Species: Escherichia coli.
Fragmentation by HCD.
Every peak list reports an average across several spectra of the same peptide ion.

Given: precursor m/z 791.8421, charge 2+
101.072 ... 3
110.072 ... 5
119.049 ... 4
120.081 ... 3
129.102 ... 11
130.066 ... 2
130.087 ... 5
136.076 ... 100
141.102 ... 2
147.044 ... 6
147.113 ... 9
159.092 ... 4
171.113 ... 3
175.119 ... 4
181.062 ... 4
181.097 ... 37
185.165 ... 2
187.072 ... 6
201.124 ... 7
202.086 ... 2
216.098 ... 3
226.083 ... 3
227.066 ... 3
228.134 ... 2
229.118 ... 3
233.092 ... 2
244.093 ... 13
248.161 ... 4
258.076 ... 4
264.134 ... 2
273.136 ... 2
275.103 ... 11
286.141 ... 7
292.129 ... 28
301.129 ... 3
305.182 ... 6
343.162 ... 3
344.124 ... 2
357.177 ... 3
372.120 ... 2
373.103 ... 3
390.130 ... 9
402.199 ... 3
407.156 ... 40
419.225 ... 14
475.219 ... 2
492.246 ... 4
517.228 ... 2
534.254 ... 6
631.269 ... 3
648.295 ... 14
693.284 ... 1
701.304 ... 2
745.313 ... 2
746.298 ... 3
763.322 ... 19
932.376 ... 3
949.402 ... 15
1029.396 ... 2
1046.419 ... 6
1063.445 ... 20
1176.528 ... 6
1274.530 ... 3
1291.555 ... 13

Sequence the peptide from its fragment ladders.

Converting the precursor at m/z 791.8421 (2+) to neutral mass gives 1581.670 Da.

y-ion series, C-terminus onward, starting at 19.018 (water plus a proton):
y1 147.113: +128.095 = K
y2 248.161: +101.048 = T
y3 305.182: +57.021 = G
y4 419.225: +114.043 = N
y5 534.254: +115.029 = D
y6 648.295: +114.041 = N
y7 763.322: +115.027 = D
y8 949.402: +186.080 = W
y9 1063.445: +114.043 = N
y10 1176.528: +113.083 = L/I
y11 1291.555: +115.027 = D
From the final y ion to the full peptide (MH+): 291.12 = a gap consistent with Q + Y

For the b series, read from the N-terminus and start from a proton (1.007):
b2 292.129: +291.122 = a gap consistent with Q + Y
b3 407.156: +115.027 = D

Putting the steps together: [gap 291.122]DLNWDNDNGTK. This is not a full sequence. L = Leu or Ile.

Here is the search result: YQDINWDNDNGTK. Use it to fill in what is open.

291.122 = YQ (calculated 291.122)
Whole peptide: calculated 1581.670 Da, measured 1581.670.

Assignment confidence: 99%
Marked peaks: y1 = 147.113, y2 = 248.161, y3 = 305.182, y4 = 419.225, y5 = 534.254, y6 = 648.295, y7 = 763.322, y8 = 949.402, y9 = 1063.445, y10 = 1176.528, y11 = 1291.555, b2 = 292.129, b3 = 407.156, y1-18 = 129.102, y1-17 = 130.087, y4-17 = 402.199, y5-17 = 517.228, y6-17 = 631.269, y7-18 = 745.313, y7-17 = 746.298, y8-17 = 932.376, y9-17 = 1046.419, y11-17 = 1274.530, y12-18(2+) = 701.304, b2-17 = 275.103, b3-17 = 390.130, a2 = 264.134, internal DI-28 = 201.124, internal QD-28 = 216.098, internal IN = 228.134, internal DI = 229.118, internal QD = 244.093, internal NW-28 = 273.136, internal NW = 301.129, internal DIN = 343.162, internal NDN = 344.124, internal QDI = 357.177, imm Q = 101.072, imm Y = 136.076, imm W = 159.092